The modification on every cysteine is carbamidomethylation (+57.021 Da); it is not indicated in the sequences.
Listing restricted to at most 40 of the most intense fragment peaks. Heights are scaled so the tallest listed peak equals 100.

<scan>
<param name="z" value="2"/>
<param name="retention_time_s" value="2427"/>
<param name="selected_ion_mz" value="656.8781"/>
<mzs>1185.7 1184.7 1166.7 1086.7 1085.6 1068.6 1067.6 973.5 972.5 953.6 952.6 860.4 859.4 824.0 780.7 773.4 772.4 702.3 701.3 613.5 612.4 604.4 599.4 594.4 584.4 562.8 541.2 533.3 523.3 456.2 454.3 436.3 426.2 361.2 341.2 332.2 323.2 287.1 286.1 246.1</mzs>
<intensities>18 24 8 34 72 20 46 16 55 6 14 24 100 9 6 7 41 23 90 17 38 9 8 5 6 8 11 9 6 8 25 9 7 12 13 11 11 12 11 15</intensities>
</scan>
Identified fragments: 246.1 y2; 323.2 b3-H2O; 341.2 b3; 361.2 y3; 426.2 a4; 436.3 b4-H2O; 454.3 b4; 523.3 b5-H2O; 533.3 y5; 541.2 b5; 594.4 b6-H2O; 604.4 y6; 612.4 b6; 613.5 b6 isotope; 701.3 y7; 702.3 y7 isotope; 772.4 y8; 773.4 y8 isotope; 859.4 y9; 860.4 y9 isotope; 952.6 b10; 953.6 b10 isotope; 972.5 y10; 973.5 y10 isotope; 1067.6 b11; 1068.6 b11 isotope; 1085.6 y11; 1086.7 y11 isotope; 1166.7 b12; 1184.7 y12; 1185.7 y12 isotope
Proposed peptide: KVIISAPAGN[+0.9840]DVK (confidence 98%)
Modified residues: deamidation on N10
Taxon: Mesomycoplasma hyopneumoniae
Neutral mass: 1311.742 Da
Residues the ladder does not order: G9-N10

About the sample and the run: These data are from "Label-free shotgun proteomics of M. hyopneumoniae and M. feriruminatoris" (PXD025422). Organisms in this study: Mesomycoplasma hyopneumoniae 232 and Mycoplasma feriruminatoris. The sample: strain: 232; material: cells; medium: Hayflick medium without glucose with 0.5% sodium pyruvate; time: 48 h growth. Proteins were proteolysed with trypsin. Spectra were acquired by CID fragmentation; the instrument was LTQ Orbitrap Velos. Fragment tolerance: 0.5 m/z.